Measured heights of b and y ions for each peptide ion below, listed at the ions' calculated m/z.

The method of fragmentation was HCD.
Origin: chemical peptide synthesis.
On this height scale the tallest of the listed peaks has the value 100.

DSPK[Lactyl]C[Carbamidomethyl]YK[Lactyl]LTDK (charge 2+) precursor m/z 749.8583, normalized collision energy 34
    mz 147.113 abund 61 y1
    mz 203.066 abund 21 b2
    mz 262.140 abund 63 y2
    mz 300.119 abund 2 b3
    mz 363.187 abund 100 y3
    mz 476.271 abund 76 y4
    mz 500.235 abund 15 b4
    mz 676.388 abund 62 y5
    mz 839.451 abund 92 y6

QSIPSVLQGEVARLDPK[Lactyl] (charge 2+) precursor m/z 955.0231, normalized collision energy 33
    mz 329.182 abund 15 b3
    mz 426.235 abund 100 b4
    mz 725.419 abund 39 b7
    mz 797.433 abund 5 b15++
    mz 853.478 abund 5 b8
    mz 910.499 abund 7 b9
    mz 999.547 abund 7 y8
    mz 1056.568 abund 15 y9
    mz 1184.627 abund 87 y10
    mz 1483.812 abund 16 y13

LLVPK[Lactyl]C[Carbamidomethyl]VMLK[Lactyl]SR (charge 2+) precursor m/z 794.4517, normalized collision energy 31
    mz 175.119 abund 7 y1
    mz 227.175 abund 100 b2
    mz 262.151 abund 8 y2
    mz 326.244 abund 6 b3
    mz 423.297 abund 1 b4
    mz 462.267 abund 9 y3
    mz 575.351 abund 9 y4
    mz 623.413 abund 1 b5
    mz 706.392 abund 12 y5
    mz 805.460 abund 12 y6
    mz 1361.728 abund 1 y10

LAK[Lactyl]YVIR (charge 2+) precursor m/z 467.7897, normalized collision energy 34
    mz 175.119 abund 52 y1
    mz 185.128 abund 17 b2
    mz 288.203 abund 19 y2
    mz 324.192 abund 8 b5++
    mz 375.729 abund 11 y5++
    mz 385.245 abund 17 b3
    mz 387.271 abund 25 y3
    mz 411.248 abund 4 y6++
    mz 550.335 abund 100 y4
    mz 750.451 abund 86 y5
    mz 821.488 abund 85 y6

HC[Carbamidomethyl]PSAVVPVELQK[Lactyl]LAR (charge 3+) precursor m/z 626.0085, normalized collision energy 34
    mz 175.119 abund 58 y1
    mz 241.594 abund 19 b4++
    mz 246.156 abund 22 y2
    mz 359.240 abund 14 y3
    mz 559.356 abund 20 y4
    mz 563.335 abund 16 y9++
    mz 687.415 abund 42 y5
    mz 800.499 abund 40 y6
    mz 929.541 abund 86 y7
    mz 1028.610 abund 37 y8
    mz 1125.663 abund 100 y9